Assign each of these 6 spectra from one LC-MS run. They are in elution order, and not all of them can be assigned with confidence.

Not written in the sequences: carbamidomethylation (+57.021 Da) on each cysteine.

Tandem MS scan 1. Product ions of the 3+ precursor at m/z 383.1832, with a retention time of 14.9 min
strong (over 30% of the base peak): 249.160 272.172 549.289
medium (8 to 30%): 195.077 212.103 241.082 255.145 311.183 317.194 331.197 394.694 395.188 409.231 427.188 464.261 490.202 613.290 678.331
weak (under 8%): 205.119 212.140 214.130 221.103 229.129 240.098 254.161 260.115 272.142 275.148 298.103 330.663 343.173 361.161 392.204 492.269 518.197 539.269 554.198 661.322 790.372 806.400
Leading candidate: YIQEGM[+15.9949]HPR isolated at M+1
Conf.: 30%
Marked peaks:
205.119,y(3)++
249.160,a(2)
254.161,y(2)-H2O
255.145,y(2)-NH3
272.172,y(2)
392.204,y(3)-NH3
409.231,y(3)
427.188,y(7)-NH3++
492.269,y(4)-CH4SO
549.289,y(5)-CH4SO
613.290,y(5)
678.331,y(6)-CH4SO

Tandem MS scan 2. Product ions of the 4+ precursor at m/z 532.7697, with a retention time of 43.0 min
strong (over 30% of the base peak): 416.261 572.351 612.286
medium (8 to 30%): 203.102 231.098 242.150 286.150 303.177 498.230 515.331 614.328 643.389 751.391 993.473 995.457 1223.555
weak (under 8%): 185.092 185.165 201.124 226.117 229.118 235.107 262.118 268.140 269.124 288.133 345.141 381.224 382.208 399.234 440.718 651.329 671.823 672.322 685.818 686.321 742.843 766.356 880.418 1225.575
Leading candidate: TENIRHEDLDFNAGVLQR isolated at M+1
Conf.: 99%
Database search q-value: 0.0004
Marked peaks:
201.124,DL-CO internal
203.102,a(2)
229.118,DL internal
231.098,b(2)
242.150,LQ internal
262.118,FN internal
286.150,y(2)-NH3
303.177,y(2)
345.141,b(3)
399.234,y(3)-NH3
416.261,y(3)
440.718,b(7)++
498.230,b(8)++
515.331,y(4)
572.351,y(5)
612.286,b(10)++
614.328,b(5)
643.389,y(6)
685.818,b(11)++
686.321,b(11)++ 13C
742.843,b(12)++
751.391,b(6)
880.418,b(7)
995.457,b(8)
1223.555,b(10)

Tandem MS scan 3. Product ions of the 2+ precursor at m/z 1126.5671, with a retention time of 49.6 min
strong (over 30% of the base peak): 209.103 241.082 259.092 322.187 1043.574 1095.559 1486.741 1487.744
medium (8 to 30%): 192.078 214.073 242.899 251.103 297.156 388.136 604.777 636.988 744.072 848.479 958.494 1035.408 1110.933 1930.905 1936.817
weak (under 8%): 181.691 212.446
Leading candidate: AHILSENPFFHSGTAAAEVPR isolated at M+1
Conf.: 85%
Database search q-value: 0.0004
Marked peaks:
209.103,b(2)
322.187,b(3)
958.494,y(10)
1095.559,y(11)
1486.741,y(14)
1487.744,y(14) 13C

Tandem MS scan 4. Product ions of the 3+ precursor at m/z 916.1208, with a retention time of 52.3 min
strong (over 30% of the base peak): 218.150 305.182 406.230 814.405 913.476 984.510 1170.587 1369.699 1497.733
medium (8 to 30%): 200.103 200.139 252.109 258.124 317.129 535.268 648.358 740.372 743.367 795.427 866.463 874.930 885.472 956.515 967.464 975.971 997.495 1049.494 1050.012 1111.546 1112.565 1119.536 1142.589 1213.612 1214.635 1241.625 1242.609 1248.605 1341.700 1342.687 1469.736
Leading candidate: QVTREEAVAWAQQHNMAFIETSAK isolated at M+1
Conf.: 99%
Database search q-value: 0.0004
Marked peaks:
200.103,AQ internal
200.139,a(2)
218.150,y(2)
252.109,HN internal
258.124,AW internal
305.182,y(3)
317.129,NMA internal
406.230,y(4)
535.268,y(5)
648.358,y(6)
740.372,b(13)-H2O++
743.367,b(6)
795.427,y(7)
814.405,b(7)
866.463,y(8)
874.930,b(15)++
913.476,b(8)
956.515,a(9)
967.464,b(17)-NH3++
975.971,b(17)++
984.510,b(9)
997.495,y(9)
1049.494,b(18)++
1111.546,y(10)
1142.589,a(10)
1170.587,b(10)
1241.625,b(11)
1248.605,y(11)
1369.699,b(12)
1497.733,b(13)

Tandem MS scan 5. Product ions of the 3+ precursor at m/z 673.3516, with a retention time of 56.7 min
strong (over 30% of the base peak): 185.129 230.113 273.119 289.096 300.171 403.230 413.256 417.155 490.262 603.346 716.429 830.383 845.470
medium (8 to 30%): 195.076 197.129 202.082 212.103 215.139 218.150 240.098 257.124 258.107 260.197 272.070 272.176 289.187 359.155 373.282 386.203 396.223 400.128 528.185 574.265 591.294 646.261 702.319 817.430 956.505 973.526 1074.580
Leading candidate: IATQCQQLTQELLSNAAK isolated at M+1
Conf.: 99%
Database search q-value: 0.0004
Marked peaks:
185.129,b(2)
197.129,LT-H2O internal
202.082,SN internal
212.103,TQ-H2O internal
215.139,LT internal
218.150,y(2)
230.113,TQ internal
240.098,QE-H2O internal
257.124,QQ internal
258.107,QE internal
273.119,SNA internal
289.096,QC internal
289.187,y(3)
359.155,TQE internal
386.203,y(4)-NH3
396.223,b(4)-H2O
403.230,y(4)
417.155,QCQ internal
490.262,y(5)
574.265,b(5)
603.346,y(6)
702.319,b(6)
716.429,y(7)
830.383,b(7)
845.470,y(8)
956.505,y(9)-NH3
973.526,y(9)
1074.580,y(10)

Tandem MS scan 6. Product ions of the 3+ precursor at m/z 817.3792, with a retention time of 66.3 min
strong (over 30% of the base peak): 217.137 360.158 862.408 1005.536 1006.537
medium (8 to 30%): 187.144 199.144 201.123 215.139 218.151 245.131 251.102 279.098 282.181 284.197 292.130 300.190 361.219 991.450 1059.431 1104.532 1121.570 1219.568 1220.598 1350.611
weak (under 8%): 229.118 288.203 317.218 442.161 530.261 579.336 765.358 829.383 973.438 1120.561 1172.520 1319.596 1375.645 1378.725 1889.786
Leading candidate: MIDYYQ[+0.9840]FLGLDRQSGDDDVAK
Conf.: 20%
Alternatives: MIDYYQFLGLDRQSGDDDVAK isolated at M+1 (10%); MIDYYQFLGLDRQ[+0.9840]SGDDDVAK (5%)
Marked peaks (best match):
201.123,y(2)-NH3
217.137,a(2)
218.151,y(2)
245.131,b(2)
284.197,LGL internal
300.190,y(3)-NH3
317.218,y(3)
360.158,b(3)
442.161,DYY internal
1375.645,y(13)

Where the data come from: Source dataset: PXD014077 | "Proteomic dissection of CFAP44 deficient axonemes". The sample derives from Leishmania mexicana MHOM/GT/2001/U1103. The study asks how loss of the axonemal protein CFAP44 changes the protein composition of the Leishmania mexicana flagellar axoneme. Flagellar skeletons were purified from CFAP44 knockout promastigotes and the parental Cas9 T7 line and compared by label-free quantitative proteomics. Recorded for this sample: strain: MHOM/GT/2001/U1103 Cas9 T7; material: flagellar skeletons (axonemes) of promastigotes; genotype: parental (Cas9 T7); extract: detergent- and salt-insoluble flagellar skeleton fraction. Protease for the digest: trypsin. Instrument: Q Exactive, HCD.